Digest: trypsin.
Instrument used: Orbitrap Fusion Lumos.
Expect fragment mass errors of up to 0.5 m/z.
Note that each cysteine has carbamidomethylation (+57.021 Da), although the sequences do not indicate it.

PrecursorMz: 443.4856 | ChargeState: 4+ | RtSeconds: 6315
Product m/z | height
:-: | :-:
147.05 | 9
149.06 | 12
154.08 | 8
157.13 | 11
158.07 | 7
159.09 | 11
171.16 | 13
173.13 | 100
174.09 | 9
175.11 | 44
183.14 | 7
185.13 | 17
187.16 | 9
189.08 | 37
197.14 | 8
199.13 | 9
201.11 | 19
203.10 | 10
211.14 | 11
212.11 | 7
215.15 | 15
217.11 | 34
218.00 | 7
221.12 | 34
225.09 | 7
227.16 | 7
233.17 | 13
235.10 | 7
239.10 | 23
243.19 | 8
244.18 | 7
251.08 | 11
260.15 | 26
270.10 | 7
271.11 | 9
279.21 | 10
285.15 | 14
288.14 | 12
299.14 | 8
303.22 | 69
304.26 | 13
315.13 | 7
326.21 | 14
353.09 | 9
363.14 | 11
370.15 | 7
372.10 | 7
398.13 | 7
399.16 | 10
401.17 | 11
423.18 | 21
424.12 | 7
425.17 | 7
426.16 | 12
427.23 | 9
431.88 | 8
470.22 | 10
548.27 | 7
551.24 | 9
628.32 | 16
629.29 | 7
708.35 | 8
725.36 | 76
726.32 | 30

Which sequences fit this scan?
SLSELFMTHPPLDKR
Confidence: 0.99
Runners-up: nothing close

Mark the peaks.
157.13	y1-H2O
173.13	a2
175.11	y1
183.14	b2-H2O
201.11	b2
260.15	a3
270.10	b3-H2O
285.15	y2-H2O
288.14	b3
303.22	y2
399.16	b4-H2O
401.17	y3-NH3
431.88	y7++
628.32	y5
629.29	y5 isotope
708.35	y6-NH3
725.36	y6
726.32	y6 isotope

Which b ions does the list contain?
b2 and b3.